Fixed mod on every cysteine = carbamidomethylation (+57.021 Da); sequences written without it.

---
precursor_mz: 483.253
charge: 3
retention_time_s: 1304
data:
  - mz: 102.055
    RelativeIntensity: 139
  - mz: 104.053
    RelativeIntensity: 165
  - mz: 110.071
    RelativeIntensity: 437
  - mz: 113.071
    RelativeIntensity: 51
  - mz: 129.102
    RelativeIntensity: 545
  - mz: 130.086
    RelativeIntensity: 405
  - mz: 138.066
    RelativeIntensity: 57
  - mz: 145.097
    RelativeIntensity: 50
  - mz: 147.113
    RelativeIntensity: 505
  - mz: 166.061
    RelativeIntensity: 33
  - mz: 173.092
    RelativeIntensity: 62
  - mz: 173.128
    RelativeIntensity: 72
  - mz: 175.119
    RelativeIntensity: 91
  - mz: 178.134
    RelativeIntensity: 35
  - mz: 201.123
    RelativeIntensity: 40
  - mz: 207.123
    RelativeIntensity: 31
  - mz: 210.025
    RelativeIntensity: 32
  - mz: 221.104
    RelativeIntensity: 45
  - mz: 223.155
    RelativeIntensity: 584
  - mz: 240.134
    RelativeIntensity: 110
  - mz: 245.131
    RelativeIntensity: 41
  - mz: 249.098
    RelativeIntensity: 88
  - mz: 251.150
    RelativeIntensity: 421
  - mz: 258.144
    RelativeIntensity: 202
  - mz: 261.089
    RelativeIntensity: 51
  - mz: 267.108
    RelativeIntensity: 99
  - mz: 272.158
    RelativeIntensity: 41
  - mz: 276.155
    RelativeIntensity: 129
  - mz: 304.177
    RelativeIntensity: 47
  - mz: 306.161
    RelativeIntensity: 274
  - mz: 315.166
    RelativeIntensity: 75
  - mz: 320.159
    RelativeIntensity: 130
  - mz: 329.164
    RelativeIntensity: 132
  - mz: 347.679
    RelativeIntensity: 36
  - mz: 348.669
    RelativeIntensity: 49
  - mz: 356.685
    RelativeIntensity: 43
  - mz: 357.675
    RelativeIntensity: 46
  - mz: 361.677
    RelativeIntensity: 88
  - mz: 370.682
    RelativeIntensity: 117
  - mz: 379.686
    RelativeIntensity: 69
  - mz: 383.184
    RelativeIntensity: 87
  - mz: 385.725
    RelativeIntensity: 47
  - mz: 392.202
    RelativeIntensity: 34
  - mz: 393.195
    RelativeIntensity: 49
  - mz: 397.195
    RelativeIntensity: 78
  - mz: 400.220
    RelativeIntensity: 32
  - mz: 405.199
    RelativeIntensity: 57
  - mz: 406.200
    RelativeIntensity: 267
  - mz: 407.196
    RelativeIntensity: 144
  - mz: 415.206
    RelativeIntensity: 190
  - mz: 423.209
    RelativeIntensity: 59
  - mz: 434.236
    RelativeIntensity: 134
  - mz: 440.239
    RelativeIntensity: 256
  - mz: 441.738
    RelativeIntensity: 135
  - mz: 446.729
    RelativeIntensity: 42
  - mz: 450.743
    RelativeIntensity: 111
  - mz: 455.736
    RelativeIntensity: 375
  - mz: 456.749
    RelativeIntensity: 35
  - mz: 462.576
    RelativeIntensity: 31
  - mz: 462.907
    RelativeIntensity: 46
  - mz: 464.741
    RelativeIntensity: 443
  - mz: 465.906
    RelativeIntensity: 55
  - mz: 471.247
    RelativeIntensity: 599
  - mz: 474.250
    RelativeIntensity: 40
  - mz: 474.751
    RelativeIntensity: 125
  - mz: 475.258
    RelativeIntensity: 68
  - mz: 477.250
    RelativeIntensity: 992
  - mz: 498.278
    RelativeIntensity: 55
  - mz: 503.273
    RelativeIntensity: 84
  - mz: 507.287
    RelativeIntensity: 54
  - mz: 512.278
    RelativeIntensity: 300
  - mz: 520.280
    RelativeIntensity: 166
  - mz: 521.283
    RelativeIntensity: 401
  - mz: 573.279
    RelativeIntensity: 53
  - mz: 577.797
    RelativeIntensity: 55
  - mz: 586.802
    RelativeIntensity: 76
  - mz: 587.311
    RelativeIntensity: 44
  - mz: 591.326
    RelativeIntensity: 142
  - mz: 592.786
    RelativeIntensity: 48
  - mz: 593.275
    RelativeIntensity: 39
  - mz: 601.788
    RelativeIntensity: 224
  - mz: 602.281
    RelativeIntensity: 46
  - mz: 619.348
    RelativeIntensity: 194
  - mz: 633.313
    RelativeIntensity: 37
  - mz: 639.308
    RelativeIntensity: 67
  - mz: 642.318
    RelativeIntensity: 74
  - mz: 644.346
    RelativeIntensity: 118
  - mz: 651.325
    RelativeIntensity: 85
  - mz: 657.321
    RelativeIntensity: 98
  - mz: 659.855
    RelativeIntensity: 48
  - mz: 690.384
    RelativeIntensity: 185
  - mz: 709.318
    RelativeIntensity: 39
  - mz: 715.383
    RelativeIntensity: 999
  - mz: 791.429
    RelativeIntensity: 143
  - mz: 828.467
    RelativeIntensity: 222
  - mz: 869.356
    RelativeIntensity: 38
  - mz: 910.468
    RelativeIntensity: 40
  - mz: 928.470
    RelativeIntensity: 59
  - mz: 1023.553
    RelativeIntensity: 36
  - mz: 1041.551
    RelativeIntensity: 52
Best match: EHRPHTAVLMEK
Chance of being right: 99%
Alternative assignments: none close
Formula: C62H102N20O18S | Calculated monoisotopic mass: 1446.7402 Da | Intensity explained: 58% | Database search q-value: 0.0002 | Taxon: Homo sapiens | Stretches of unproven order: P4-H5
Marked peaks: 102.055 [a1] | 104.053 [immonium M] | 110.071 [immonium H] | 129.102 [y1-H2O] | 130.086 [y1-NH3] | 145.097 [int(TA-CO)] | 147.113 [y1] | 173.092 [int(TA)] | 245.131 [int(LM)] | 249.098 [b2-H2O] | 258.144 [y2-H2O] | 261.089 [int(ME)] | 267.108 [b2] | 272.158 [int(TAV)] | 276.155 [y2] | 320.159 [b5-H2O(2+)] | 329.164 [b5(2+)] | 370.682 [b6-H2O(2+)] | 379.686 [b6(2+)] | 405.199 [b3-H2O] | 406.200 [b7-H2O(2+)] | 407.196 [y3] | 415.206 [b7(2+)] | 423.209 [b3] | 440.239 [y11(3+)] | 455.736 [b8-H2O(2+)] | 464.741 [b8(2+)] | 477.250 [parent-H2O(3+)] | 512.278 [b9-H2O(2+)] | 520.280 [y4] | 521.283 [b9(2+)] | 577.797 [b10-H2O(2+)] | 586.802 [b10(2+)] | 591.326 [y10(2+)] | 619.348 [y5] | 639.308 [b5-H2O] | 642.318 [b11-H2O(2+)] | 651.325 [b11(2+)] | 657.321 [b5] | 659.855 [y11(2+)] | 690.384 [y6] | 791.429 [y7] | 910.468 [b8-H2O] | 928.470 [b8] | 1023.553 [b9-H2O] | 1041.551 [b9]

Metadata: This sample is of Homo sapiens origin. Protease used: trypsin. Instrument: Q Exactive, HCD.